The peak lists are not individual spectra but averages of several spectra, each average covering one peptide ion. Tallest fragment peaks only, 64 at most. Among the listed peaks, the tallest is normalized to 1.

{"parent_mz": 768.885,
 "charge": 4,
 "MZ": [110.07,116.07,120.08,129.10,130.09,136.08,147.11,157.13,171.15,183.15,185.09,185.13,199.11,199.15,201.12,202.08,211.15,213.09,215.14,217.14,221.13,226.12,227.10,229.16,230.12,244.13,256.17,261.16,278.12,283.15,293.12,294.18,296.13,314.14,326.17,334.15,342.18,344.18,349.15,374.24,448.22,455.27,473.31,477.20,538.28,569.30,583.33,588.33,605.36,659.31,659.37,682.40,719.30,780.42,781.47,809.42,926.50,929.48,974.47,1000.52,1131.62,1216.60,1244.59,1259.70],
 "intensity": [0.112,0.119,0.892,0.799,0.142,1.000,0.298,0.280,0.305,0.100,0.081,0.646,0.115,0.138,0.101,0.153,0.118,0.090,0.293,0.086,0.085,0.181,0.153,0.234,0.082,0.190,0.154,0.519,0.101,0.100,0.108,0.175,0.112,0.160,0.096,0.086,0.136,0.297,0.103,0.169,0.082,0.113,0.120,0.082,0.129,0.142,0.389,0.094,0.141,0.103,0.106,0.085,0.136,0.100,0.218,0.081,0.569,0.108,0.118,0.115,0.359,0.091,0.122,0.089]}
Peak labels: immonium F = 120.08; y1-H2O+ = 129.10; y1-NH3+ = 130.09; immonium Y = 136.08; y1+ = 147.11; a2+ = 157.13; internal PS = 185.09; b2+ = 185.13; internal PD = 213.09; y2-NH3+ = 244.13; b3+ = 256.17; y2+ = 261.16; internal YN = 278.12; internal EY = 293.12; internal PSE-H2O = 296.13; internal PSE = 314.14; internal PDL = 326.17; internal NQV = 342.18; y3+ = 374.24; y4+ = 473.31; internal PSEY = 477.20; b6+ = 569.30; y5+ = 588.33; internal PDLFAD = 659.31; y6+ = 659.37; internal PSEYNQ = 719.30; b9+ = 974.47; y17++ = 1000.52; y10+ = 1131.62; y11+ = 1259.70
Possible identities:
* LAAPSEYNQVEYFSN(deam)VKPDLFADVINK - 65%
* LAAPSEYN(deam)QVEYFSNVKPDLFADVINK - 30%
The site of the modification is ambiguous.
Protein's organism: Escherichia coli

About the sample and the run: The specimen is from Escherichia coli. Which fragmentation method? HCD.